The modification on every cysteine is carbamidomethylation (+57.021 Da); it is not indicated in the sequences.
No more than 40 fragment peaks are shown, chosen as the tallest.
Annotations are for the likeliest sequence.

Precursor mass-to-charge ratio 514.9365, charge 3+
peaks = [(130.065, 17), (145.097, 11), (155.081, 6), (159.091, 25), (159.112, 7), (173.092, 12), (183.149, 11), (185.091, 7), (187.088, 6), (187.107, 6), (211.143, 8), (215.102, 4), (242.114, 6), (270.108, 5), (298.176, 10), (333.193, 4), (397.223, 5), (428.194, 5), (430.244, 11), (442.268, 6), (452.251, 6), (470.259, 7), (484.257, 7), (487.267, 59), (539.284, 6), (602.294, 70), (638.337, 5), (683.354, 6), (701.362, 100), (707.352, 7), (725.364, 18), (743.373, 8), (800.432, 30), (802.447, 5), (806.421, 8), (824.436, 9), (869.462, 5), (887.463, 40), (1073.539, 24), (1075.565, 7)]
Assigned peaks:
y6: 701.362
y5: 602.294
y4: 487.267
y8: 887.463
y7: 800.432
imm(W): 159.091
y9: 1073.539
b7-H2O: 725.364
b2: 173.092
y3: 430.244
int PI-CO: 183.149
a2: 145.097
int SPI: 298.176
b8-H2O: 824.436
int PI: 211.143
b7: 743.373
int SP: 185.091
int SPIW: 484.257
int SV-CO: 159.112
b5: 470.259
b2-H2O: 155.081
b3-H2O: 242.114
a5: 442.268
y6-H2O: 683.354
b5-H2O: 452.251
int SV: 187.107
int PIW: 397.223
int DGP: 270.108
y2: 333.193
int VD: 215.102
Top candidate: ATSPIWSVVDGPWK, high, 99%
Formula: C73H107N17O20; Theoretical neutral mass: 1541.7878 Da; Precursor error: -0.1 ppm; Matched intensity: 88%; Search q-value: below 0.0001; Termini: one end was not made by the enzyme; Residues whose order the peaks leave open: A1-T2, S3-I5, W13-K14

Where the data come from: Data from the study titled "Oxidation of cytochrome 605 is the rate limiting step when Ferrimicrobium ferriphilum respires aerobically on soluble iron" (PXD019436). The sample was obtained from Ferrimicrobium acidiphilum DSM 19497. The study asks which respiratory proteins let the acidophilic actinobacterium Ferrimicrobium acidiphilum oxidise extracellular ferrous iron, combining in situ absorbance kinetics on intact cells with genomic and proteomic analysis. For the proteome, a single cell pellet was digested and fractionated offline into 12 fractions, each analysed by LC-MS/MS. Sample details: strain: DSM 19497; material: cells. Digestion protease: trypsin. MS2 spectra: HCD, acquired on Orbitrap Fusion.